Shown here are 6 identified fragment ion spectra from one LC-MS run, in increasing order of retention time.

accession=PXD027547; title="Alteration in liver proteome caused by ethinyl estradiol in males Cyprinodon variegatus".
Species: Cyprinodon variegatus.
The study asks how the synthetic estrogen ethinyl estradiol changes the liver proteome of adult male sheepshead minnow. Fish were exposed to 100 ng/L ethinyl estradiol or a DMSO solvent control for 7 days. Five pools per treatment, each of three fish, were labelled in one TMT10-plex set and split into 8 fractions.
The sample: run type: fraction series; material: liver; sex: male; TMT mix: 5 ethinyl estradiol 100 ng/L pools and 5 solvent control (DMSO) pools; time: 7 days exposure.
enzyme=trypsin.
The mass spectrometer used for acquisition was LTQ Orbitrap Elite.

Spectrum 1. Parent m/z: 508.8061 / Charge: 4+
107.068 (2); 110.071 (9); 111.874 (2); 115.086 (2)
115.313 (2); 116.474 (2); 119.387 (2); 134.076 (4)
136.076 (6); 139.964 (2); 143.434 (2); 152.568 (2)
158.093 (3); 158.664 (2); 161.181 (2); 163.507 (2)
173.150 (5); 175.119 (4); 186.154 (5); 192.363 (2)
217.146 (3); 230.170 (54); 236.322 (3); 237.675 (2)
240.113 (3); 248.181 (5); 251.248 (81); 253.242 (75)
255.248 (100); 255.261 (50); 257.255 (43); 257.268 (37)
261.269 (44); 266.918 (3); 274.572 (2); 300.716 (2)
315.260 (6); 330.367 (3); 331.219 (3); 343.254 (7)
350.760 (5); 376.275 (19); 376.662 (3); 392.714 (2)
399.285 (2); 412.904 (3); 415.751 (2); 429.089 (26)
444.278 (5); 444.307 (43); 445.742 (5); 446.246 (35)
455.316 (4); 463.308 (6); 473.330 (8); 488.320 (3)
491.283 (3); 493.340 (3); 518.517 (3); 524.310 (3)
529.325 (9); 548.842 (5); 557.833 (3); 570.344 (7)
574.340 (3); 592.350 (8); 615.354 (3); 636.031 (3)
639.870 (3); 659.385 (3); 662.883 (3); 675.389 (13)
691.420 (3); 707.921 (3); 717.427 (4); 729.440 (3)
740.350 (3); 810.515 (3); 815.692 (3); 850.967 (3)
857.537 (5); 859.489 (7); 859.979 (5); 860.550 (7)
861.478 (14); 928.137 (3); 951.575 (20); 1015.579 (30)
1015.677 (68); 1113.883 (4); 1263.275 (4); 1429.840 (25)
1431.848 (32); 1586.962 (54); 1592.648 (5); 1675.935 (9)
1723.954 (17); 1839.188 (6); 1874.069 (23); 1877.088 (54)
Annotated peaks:
whole tag: 230.170
b1: 331.219
y1: 376.275
y5-NH3^2: 415.751
b2: 446.246
y2: 463.308
b6^2: 557.833
y3-H2O: 574.340
y3: 592.350
b8-NH3^2: 662.883
y4: 691.420
b5: 1015.579
y10: 1586.962
Peptide matches:
1. (+229.16)-TDPK(+229.16)DVARVESK(+229.16)	90%
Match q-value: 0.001; Stretches of unproven order: P3-D5, A7-R8

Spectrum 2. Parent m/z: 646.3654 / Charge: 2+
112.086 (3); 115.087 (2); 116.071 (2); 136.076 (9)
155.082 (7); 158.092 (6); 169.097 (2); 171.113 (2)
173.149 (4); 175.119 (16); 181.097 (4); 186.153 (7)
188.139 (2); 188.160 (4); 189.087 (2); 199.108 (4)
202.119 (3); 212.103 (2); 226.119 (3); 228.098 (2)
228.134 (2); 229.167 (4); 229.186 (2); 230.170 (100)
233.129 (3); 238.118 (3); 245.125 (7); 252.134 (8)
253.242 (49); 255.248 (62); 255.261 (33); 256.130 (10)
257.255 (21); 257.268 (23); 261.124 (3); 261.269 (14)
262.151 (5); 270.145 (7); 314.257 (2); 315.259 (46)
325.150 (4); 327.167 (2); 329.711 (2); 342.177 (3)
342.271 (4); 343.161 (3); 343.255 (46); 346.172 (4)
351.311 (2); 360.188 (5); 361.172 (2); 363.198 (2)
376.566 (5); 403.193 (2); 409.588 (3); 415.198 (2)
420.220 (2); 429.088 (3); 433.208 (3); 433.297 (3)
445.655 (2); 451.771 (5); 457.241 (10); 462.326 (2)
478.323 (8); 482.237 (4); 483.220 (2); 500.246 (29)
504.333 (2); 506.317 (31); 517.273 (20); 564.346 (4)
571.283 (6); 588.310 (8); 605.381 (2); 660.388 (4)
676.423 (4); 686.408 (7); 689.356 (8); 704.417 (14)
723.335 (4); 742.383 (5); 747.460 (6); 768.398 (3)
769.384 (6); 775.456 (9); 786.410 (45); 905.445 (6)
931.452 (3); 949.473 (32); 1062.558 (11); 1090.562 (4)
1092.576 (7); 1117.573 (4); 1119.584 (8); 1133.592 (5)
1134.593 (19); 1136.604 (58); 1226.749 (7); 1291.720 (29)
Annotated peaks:
immonium R-NH3: 112.086
immonium Y: 136.076
y1-NH3: 158.092
y1: 175.119
internal-APG: 226.119
whole tag: 230.170
internal-PGT-H2O: 238.118
y2-NH3: 245.125
internal-PTA-H2O: 252.134
internal-PGT: 256.130
y2: 262.151
internal-PTA: 270.145
a1: 315.259
internal-TAPG: 327.167
internal-PGTS: 343.161
b1: 343.255
y3-NH3: 346.172
y3: 363.198
y4-NH3: 403.193
y4: 420.220
internal-YPTA: 433.208
a2: 478.323
y5-NH3: 500.246
b2: 506.317
y5: 517.273
y6-NH3: 571.283
y6: 588.310
a4: 676.423
b4-H2O: 686.408
y7: 689.356
b4: 704.417
a5: 747.460
y8-H2O: 768.398
y8-NH3: 769.384
b5: 775.456
y8: 786.410
y9: 949.473
p: 1291.720
Peptide matches:
1. (+229.16)-IYPTAPGTSR	99%
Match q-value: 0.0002; Stretches of unproven order: none

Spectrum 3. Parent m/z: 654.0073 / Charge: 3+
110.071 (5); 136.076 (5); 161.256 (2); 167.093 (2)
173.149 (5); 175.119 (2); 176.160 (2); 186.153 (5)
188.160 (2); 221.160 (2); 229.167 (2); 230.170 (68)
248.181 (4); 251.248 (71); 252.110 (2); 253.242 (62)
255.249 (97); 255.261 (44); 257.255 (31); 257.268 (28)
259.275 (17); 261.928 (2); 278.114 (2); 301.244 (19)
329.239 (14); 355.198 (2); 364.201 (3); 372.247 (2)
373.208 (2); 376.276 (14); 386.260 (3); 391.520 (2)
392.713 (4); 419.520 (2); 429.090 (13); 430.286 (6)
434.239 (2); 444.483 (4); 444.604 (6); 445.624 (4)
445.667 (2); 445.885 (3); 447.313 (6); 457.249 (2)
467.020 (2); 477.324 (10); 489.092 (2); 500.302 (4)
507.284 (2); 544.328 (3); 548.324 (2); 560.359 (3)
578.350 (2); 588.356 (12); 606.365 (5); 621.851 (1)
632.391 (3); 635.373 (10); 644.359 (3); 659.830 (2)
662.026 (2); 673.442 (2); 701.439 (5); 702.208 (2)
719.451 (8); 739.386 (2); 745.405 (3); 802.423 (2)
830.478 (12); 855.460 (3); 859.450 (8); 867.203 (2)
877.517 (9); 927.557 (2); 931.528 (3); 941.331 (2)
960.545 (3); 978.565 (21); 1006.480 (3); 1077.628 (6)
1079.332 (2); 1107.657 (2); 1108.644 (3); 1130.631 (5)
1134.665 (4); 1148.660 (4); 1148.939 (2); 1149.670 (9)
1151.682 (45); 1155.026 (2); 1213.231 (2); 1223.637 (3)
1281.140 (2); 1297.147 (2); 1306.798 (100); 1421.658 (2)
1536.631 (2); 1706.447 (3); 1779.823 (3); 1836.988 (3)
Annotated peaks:
immonium Y: 136.076
whole tag: 230.170
b2: 372.247
y1: 376.276
y2-NH3: 430.286
y2: 447.313
b3: 500.302
y3: 578.350
y4: 635.373
b5: 644.359
b6: 745.405
b7: 802.423
y6: 855.460
b8: 859.450
b9: 1006.480
Peptide matches:
1. (+229.16)-AAQSGTGGM(+15.99)VGYGMAK(+229.16)	90%
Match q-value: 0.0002; Stretches of unproven order: A1-A2, S4-G5, G11-Y12
Likely co-fragmented peptide: (+229.16)-VTGTLETK(+229.16) (2+), giving y2 477.324, b4 588.356, y3 606.365, b5 701.439, y4 719.451, b6 830.478, y6 877.517, b7 931.528, y7 978.565

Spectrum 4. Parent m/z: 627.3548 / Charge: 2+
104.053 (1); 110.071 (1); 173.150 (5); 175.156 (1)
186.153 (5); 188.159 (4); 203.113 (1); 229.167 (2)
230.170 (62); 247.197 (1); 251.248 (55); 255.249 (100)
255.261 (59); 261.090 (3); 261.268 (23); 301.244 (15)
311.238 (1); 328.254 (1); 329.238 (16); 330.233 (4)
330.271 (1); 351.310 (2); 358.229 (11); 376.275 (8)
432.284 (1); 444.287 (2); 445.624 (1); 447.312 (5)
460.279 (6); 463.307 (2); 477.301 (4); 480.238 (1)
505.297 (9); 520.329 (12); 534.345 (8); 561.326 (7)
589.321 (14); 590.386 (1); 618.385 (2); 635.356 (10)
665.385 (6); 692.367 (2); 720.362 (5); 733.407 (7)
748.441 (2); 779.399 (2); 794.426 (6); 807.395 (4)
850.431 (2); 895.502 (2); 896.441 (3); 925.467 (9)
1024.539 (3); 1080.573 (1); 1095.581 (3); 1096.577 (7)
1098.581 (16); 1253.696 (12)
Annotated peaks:
immonium M: 104.053
whole tag: 230.170
a1: 301.244
b1: 329.238
y1: 376.275
a2: 432.284
y2: 447.312
b2: 460.279
y3: 534.345
a3: 561.326
b3: 589.321
y4: 665.385
a4: 692.367
b4: 720.362
a5: 779.399
y5: 794.426
b5: 807.395
y6: 925.467
p: 1253.696
Peptide matches:
1. (+229.16)-VMEMSAK(+229.16)	99%
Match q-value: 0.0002; Stretches of unproven order: none

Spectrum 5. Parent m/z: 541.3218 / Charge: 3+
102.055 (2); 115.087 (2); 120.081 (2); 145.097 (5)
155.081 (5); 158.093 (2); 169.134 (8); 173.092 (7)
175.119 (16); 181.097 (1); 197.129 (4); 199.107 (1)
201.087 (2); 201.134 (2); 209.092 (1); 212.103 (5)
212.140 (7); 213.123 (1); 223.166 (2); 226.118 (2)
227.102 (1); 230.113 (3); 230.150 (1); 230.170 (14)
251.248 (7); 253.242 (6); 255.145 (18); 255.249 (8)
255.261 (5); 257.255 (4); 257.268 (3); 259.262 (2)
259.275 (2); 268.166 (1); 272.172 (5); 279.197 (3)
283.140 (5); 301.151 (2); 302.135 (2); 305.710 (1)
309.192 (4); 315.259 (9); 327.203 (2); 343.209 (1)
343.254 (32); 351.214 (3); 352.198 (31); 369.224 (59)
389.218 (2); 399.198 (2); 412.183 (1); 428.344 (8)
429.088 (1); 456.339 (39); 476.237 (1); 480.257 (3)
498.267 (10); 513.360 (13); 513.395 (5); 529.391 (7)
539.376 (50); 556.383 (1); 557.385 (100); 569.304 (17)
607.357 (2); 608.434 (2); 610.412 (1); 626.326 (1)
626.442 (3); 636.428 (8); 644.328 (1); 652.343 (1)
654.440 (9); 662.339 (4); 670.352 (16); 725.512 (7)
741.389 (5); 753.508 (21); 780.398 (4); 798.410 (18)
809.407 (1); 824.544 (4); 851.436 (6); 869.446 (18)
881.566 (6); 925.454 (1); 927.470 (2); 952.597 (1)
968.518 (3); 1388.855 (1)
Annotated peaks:
immonium E: 102.055
internal-AT-CO: 145.097
internal-AT-H2O: 155.081
y1-NH3: 158.093
internal-PV-CO: 169.134
internal-AT: 173.092
y1: 175.119
internal-TP-H2O: 181.097
internal-PV: 197.129
internal-TP: 199.107
internal-AE: 201.087
internal-EP-H2O: 209.092
internal-GAT-H2O: 212.103
internal-EP: 227.102
internal-GAT: 230.113
whole tag: 230.170
y2-NH3: 255.145
internal-PVA: 268.166
y2: 272.172
internal-AGAT: 301.151
internal-TAE: 302.135
a1: 315.259
b1: 343.254
y3-H2O: 351.214
y3-NH3: 352.198
y3: 369.224
a2: 428.344
b2: 456.339
y4-H2O: 480.257
y4: 498.267
a3: 529.391
b3-H2O: 539.376
b3: 557.385
y5: 569.304
a4: 626.442
b4-H2O: 636.428
y6-H2O: 652.343
b4: 654.440
y6: 670.352
a5: 725.512
y7: 741.389
b5: 753.508
y8-H2O: 780.398
y8: 798.410
b6: 824.544
y9-H2O: 851.436
y9: 869.446
b7: 881.566
b8: 952.597
y10: 968.518
Peptide matches:
1. (+229.16)-LITPVAGATAEPPR	99%
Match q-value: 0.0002; Stretches of unproven order: none

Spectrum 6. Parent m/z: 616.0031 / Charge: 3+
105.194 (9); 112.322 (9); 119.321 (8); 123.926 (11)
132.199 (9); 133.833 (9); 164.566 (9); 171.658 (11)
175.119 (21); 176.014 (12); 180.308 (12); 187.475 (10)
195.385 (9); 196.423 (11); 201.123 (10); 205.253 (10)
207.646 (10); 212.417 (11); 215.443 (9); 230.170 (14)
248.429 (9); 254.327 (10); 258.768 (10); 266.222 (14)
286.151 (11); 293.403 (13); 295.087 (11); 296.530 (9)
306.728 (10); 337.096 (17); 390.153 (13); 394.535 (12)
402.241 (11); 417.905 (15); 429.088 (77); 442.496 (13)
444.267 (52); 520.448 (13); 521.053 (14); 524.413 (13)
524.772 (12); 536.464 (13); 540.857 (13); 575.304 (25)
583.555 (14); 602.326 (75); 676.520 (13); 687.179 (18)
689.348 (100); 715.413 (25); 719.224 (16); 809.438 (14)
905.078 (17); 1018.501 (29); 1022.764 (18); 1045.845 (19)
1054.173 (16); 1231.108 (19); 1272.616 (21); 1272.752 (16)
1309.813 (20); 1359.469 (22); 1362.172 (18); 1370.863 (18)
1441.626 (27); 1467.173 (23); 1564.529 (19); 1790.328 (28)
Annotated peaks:
y1: 175.119
whole tag: 230.170
y2-NH3: 286.151
b2: 444.267
b3: 575.304
y5: 602.326
b4: 689.348
y6: 715.413
b7: 1018.501
Peptide matches:
1. (+229.16)-VDMNLTDLLGELQR	99%
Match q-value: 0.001; Stretches of unproven order: V1-D2, L5-D7, G10-Q13